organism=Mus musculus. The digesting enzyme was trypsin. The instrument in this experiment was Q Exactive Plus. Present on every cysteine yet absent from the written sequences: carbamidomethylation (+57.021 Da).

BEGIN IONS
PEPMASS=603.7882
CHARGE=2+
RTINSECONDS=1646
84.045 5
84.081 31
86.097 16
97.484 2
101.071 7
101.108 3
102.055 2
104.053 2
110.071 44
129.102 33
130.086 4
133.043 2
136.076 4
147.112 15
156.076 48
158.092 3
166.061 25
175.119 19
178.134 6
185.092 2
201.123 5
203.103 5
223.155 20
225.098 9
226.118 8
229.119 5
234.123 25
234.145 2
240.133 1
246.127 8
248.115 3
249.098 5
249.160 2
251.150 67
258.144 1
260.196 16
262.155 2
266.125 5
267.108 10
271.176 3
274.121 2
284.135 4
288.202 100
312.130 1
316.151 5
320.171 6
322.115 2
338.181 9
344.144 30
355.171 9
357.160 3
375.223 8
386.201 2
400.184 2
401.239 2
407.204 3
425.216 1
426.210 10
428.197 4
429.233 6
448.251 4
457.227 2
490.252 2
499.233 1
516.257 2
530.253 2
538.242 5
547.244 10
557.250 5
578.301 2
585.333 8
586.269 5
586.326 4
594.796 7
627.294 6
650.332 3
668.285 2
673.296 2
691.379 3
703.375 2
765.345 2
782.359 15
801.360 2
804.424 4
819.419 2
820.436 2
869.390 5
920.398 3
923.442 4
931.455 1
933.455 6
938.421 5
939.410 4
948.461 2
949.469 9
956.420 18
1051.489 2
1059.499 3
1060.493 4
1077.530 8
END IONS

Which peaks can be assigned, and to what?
{"b2": 251.150, "y1": 156.076, "imm(H)": 110.071, "a2": 223.155, "y9": 956.420, "imm(L/I)": 86.097, "y7": 782.359, "y10^2": 547.244, "y2-NH3": 267.108, "y4": 426.210, "y3": 355.171, "b3": 338.181, "imm(Q)": 101.071, "b3-H2O": 320.171, "internal-PQMAAQ": 627.294, "y8": 869.390, "y10-H2O^2": 538.242, "y2-H2O": 266.125, "y5": 557.250, "imm(Q-NH3)": 84.045, "y9-H2O": 938.421, "y2": 284.135, "internal-PQMA": 428.197, "b9": 923.442, "b4-H2O": 407.204, "internal-PQM": 357.160, "internal-MAA": 274.121, "y6-NH3": 668.285, "imm(M)": 104.053, "internal-SSPQ": 400.184, "b10": 1051.489, "b4": 425.216, "internal-HSS": 312.130, "internal-PQMAA": 499.233}

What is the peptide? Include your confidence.
LHSSPQMAAQH (secure, 99%)

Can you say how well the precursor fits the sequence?
Computed m/z 603.7878, giving +0.6 ppm error.